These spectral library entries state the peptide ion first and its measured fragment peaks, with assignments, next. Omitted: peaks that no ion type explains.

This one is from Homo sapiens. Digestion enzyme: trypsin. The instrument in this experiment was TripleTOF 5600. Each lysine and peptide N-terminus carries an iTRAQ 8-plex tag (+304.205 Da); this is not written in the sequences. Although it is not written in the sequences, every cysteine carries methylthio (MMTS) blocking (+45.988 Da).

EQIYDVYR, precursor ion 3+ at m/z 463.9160
136.078/999 imm. Y
158.093/292 y1-17
175.121/777 y1
305.215/447 intact tag
321.160/169 y2-17
419.238/173 y3-18
434.254/876 b1
437.249/604 y3
534.311/169 a2
552.284/438 y4
562.314/754 b2
715.340/461 y5
Est. probability: 99%

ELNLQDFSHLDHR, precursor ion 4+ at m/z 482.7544
110.073/413 imm. H
158.094/120 y1-17
175.120/617 y1
225.098/109 internal SH
235.107/126 internal FS
294.167/99 y2-18
305.212/139 intact tag
312.180/999 y2
427.202/89 y3
434.253/848 b1
547.338/218 b2
661.384/329 b3
677.338/90 y5
764.384/131 y6
Est. probability: 99%

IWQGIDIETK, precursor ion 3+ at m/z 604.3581
159.094/289 imm. W
201.124/292 internal ID-28
229.119/119 internal ID
305.211/353 intact tag
390.306/130 a1
418.295/999 b1
451.318/741 y1
552.367/659 y2
576.375/128 a2
663.407/104 y3-18
681.410/213 y3
732.430/165 b3
789.457/374 b4
1017.561/427 b6
Est. probability: 99%

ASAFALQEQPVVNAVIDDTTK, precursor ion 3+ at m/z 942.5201
169.134/443 internal PV-28
197.130/466 internal PV
214.118/148 internal VN
305.214/134 intact tag
376.246/445 b1
451.318/504 y1
534.317/420 b3
552.365/303 y2
653.405/587 y3
681.381/504 b4
752.425/999 b5
768.440/266 y4
865.519/540 b6
883.463/398 y5
993.566/363 b7
996.532/579 y6
1095.623/120 y7
1122.626/266 b8
1250.660/577 b9
Est. probability: 99%

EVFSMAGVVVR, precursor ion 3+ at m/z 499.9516
104.053/103 imm. M
129.102/65 internal GV-28
157.098/65 internal GV
175.120/267 y1
256.164/82 internal GVV
257.164/114 y2-17
327.204/51 internal AGVV
373.259/134 y3
406.263/78 a1
434.253/999 b1
472.323/69 y4
505.331/89 a2
529.344/605 y5
533.320/446 b2
600.384/543 y6
652.388/66 a3
680.392/208 b3
731.419/141 y7
749.410/227 b4-18
767.417/194 b4
818.452/195 y8
Est. probability: 99%